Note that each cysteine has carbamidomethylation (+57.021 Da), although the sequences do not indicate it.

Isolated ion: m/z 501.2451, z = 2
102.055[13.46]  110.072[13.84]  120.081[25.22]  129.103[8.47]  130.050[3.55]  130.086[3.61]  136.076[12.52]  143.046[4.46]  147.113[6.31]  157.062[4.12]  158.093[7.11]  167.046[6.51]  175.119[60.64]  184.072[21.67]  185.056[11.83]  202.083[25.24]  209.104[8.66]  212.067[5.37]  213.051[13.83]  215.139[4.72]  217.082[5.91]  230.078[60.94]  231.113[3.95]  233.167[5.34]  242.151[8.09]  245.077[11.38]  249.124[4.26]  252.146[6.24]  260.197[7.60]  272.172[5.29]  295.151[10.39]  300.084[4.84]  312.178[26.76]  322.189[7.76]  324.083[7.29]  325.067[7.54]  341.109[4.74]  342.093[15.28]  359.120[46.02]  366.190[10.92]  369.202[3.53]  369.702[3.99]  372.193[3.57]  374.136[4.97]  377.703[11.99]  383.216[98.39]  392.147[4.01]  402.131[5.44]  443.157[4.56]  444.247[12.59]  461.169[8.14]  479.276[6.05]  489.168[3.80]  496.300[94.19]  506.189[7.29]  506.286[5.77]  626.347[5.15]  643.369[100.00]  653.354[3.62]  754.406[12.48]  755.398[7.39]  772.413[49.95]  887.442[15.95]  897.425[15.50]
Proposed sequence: NDEFIAHR
Est. probability: 99%
Molecular formula: C43H64N14O14
Precursor mass error: +3.0 ppm
Backbone bonds with an ion: 7 of 7
Termini: one end was not made by the enzyme
Residues the ladder does not order: none
Matched peaks: 175.12 (y1), 312.18 (y2), 383.22 (y3), 496.30 (y4), 643.37 (y5), 322.19 (y5²⁺), 772.41 (y6), 887.44 (y7), 230.08 (b2), 359.12 (b3), 506.19 (b4), 158.09 (y1-NH3), 295.15 (y2-NH3), 366.19 (y3-NH3), 479.28 (y4-NH3), 626.35 (y5-NH3), 754.41 (y6-H2O), 377.70 (y6-H2O²⁺), 212.07 (b2-H2O), 213.05 (b2-NH3), 341.11 (b3-H2O), 342.09 (b3-NH3), 489.17 (b4-NH3), 202.08 (a2), 209.10 (AH internal), 217.08 (DE-CO internal), 245.08 (DE internal), 374.14 (DEF-H2O internal), 392.15 (DEF internal), 102.06 (immonium E), 110.07 (immonium H), 120.08 (immonium F)

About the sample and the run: Sampled organism(s): Arabidopsis thaliana. Conditions of this sample: strain: T87 cell line; material: cultured cells; genotype: stably expressing 3xFLAG-10xHis-NRPE1 and GFP; extract: anti-FLAG affinity purified Pol V complex; medium: JPL3 medium. The proteins had been digested by trypsin. Instrument: Q Exactive, HCD.